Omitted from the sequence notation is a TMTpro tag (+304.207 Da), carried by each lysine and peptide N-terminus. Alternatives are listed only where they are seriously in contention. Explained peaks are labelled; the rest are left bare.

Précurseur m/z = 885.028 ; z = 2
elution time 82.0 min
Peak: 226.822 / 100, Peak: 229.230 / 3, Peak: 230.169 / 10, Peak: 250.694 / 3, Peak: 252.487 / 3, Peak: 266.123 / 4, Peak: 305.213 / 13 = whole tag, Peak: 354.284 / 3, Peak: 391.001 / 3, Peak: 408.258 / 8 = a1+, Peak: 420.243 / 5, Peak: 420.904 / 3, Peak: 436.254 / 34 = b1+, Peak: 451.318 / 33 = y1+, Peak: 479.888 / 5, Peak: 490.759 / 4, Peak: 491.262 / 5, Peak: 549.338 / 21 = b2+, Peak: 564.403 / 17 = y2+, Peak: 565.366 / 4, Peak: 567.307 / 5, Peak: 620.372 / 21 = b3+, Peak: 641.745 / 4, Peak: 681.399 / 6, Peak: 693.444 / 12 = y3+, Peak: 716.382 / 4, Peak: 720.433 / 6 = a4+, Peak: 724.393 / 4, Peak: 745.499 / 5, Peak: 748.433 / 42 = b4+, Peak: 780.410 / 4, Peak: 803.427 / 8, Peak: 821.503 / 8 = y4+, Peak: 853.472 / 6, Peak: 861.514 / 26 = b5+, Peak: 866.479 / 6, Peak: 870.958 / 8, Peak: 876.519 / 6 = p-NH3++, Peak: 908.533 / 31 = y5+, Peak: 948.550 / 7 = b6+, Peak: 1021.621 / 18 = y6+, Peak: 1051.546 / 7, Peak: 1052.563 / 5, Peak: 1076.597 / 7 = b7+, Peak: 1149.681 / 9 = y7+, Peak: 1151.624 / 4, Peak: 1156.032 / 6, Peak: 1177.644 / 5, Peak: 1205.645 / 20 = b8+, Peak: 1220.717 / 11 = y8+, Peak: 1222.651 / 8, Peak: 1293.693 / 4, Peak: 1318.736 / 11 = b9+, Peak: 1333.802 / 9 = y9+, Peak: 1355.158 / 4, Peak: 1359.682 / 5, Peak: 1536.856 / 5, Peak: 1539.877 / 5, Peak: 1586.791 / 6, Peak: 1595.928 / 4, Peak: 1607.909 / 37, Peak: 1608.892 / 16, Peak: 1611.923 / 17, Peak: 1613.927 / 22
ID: MIAQISQELK, probability 99%
Modified residues: only the fixed ones | Calculated monoisotopic mass: 1768.0414 Da | From protein: SigmaB regulation protein RsbU (B9G79_15580, A0A1Z3NBN1) | Protein positions: 43-52 | Organism: Bdellovibrio bacteriovorus | Measured neutral mass: 1768.041 Da

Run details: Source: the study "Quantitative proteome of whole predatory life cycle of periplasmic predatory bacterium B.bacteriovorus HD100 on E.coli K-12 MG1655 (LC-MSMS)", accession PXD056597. The sample comes from Bdellovibrio bacteriovorus HD100. Sample conditions: strain: HD100 and K-12 MG1655; material: cell pellet; genotype: wild type; medium: Ca/HEPES buffer. Protein cleavage by trypsin. Acquisition was done on Orbitrap Fusion Lumos.